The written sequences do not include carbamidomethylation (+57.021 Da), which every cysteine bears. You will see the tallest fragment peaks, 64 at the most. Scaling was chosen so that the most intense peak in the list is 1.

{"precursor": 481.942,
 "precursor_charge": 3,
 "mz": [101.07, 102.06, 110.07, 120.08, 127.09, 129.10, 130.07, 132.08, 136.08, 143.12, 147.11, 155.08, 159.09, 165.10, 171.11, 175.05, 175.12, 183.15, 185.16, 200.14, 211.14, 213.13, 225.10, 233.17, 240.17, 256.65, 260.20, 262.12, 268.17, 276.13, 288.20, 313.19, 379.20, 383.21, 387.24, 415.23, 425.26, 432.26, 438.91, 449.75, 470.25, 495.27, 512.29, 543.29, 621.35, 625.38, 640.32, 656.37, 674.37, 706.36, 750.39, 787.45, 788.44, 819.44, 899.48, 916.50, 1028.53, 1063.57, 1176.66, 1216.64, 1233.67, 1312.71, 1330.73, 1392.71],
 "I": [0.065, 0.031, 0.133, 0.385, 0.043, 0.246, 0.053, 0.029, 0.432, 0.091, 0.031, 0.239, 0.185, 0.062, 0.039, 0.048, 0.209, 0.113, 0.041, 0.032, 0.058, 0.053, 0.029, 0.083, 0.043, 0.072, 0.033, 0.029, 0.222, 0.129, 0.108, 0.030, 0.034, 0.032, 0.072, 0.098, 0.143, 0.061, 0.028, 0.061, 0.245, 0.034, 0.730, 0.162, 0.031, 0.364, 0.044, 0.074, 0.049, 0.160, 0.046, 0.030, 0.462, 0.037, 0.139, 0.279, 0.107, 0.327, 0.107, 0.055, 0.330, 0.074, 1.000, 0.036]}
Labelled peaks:
175.12 y1
288.20 y2
425.26 y3
213.13 y3++
512.29 y4
256.65 y4++
625.38 y5
313.19 y5++
788.44 y6
916.50 y7
1063.57 y8
1176.66 y9
1233.67 y10
1330.73 y11
211.14 b2
268.17 b3
656.37 b6
819.44 b7
495.27 y4-NH3
899.48 y7-NH3
449.75 y7-H2O++
1216.64 y10-NH3
1312.71 y11-H2O
183.15 a2
240.17 a3
127.09 int(PG-CO)
143.12 int(GL-CO)
155.08 int(PG)
171.11 int(GL)
225.10 int(SH)
276.13 int(FQ)
415.23 int(PGLF)
543.29 int(PGLFQ)
706.36 int(PGLFQY)
101.07 imm. Q
110.07 imm. H
120.08 imm. F
136.08 imm. Y
Rank 1: LPGLFQYLSHIR (very high, 99%)
Modified residues: none
Elemental formula: C69H106N18O16
Monoisotopic mass: 1442.8034 Da
Intensity explained: 81%
Backbone bonds with an ion: 11 of 11
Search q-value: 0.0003
Protein: Mitochondrial carrier homolog 2 (NEMVEDRAFT_v1g130157, A7SSN1)
Location: 65-76
Precursor neutral mass: 1442.804 Da

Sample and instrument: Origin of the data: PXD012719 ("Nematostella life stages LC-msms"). Sample: Nematostella vectensis. Protein digestion was performed with trypsin. Mass spectrometer: Q Exactive. Charge deconvolution was applied to those fragments whose charge was readable.